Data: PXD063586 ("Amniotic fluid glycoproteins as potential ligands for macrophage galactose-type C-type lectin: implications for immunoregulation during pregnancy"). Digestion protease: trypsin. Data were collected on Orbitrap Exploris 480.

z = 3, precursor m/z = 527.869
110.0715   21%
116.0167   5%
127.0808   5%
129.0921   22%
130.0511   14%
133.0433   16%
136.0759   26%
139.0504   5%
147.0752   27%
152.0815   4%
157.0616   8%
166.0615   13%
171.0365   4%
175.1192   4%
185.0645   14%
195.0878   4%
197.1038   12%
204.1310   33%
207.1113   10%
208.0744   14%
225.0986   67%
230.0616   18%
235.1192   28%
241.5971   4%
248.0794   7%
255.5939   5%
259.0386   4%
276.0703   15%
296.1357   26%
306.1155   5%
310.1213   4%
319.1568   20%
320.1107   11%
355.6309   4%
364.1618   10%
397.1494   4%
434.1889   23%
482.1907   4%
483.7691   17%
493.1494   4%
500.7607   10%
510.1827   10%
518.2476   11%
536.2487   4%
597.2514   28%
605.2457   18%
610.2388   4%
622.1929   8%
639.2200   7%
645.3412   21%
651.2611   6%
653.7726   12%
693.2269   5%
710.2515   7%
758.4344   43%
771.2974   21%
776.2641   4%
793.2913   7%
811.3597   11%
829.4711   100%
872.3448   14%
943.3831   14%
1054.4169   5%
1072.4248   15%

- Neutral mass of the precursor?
  Take the m/z, subtract 1.00728, multiply what remains by 3, and you get 1580.585 Da.

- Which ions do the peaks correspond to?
  y2 +GK	204.1310
y3 +D	319.1568
y4 +D	434.1889
y5 +Y	597.2514
y6 +C(pam)	771.2974
y7 +T	872.3448
y8 +A	943.3831
y9 +E	1072.4248
y10++ +H	605.2457
y11++ +P	653.7726
b4	510.1827
b4++	255.5939
b5 +E	639.2200
b5++	320.1107
b6 +A	710.2515
b6++	355.6309
y9-H2O	1054.4169
b7-H2O	793.2913
b7-H2O++	397.1494
a1	133.0433
internal PHE	364.1618
internal PHEAT	536.2487
immonium H	110.0715
immonium Y	136.0759

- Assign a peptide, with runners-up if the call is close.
  C(cam)DPHEATC(pam)YDDGK [0.90]

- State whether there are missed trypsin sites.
  No.

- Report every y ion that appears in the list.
  y2, y3, y4, y5, y6, y7, y8, y9, y10 and y11.

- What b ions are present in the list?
  b4, b5 and b6.